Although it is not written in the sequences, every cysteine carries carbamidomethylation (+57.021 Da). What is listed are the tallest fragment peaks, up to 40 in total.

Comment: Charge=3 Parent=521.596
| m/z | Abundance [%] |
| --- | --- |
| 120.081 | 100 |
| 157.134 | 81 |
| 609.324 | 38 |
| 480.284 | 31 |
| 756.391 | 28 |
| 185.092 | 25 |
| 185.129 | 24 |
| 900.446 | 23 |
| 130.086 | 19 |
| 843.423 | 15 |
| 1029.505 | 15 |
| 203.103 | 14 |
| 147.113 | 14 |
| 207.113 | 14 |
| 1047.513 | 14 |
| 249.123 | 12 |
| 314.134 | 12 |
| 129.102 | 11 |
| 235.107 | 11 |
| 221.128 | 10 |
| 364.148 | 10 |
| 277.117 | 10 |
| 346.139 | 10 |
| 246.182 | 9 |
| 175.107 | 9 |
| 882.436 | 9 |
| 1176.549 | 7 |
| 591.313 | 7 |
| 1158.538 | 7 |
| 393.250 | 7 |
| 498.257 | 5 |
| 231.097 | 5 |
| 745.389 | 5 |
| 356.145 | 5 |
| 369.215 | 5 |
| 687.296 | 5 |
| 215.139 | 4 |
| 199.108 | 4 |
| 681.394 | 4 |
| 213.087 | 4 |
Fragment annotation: 147.113: y1, 246.182: y2, 393.250: y3, 480.284: y4, 609.324: y5, 756.391: y6, 843.423: y7, 900.446: y8, 1047.513: y9, 1176.549: y10, 185.129: b2, 129.102: y1-H2O, 130.086: y1-NH3, 591.313: y5-H2O, 882.436: y8-H2O, 1029.505: y9-H2O, 1158.538: y10-H2O, 369.215: b4-H2O, 498.257: b5-H2O, 157.134: a2, 175.107: internal TT-CO, 185.092: internal TT-H2O, 203.103: internal TT, 207.113: internal SF-CO, 213.087: internal TE-H2O, 215.139: internal IT, 231.097: internal TE, 235.107: internal SF, 249.123: internal EF-CO, 277.117: internal EF, 346.139: internal SFE-H2O, 364.148: internal SFE, 120.081: immonium F
Call: AITTEFGSFESFVK - 99%
PTMs: none; Elemental formula: C73H107N15O23; Explained intensity: 93%; Bonds covered: 11 of 13; From protein: Superoxide dismutase (SMACR_05700, A0A8S8ZSY2); Position in protein: 131-144; Species: Sordaria macrospora

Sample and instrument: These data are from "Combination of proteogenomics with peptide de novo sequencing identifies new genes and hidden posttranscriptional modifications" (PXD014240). The specimen is from Sordaria macrospora. The proteins underwent trypsin digestion.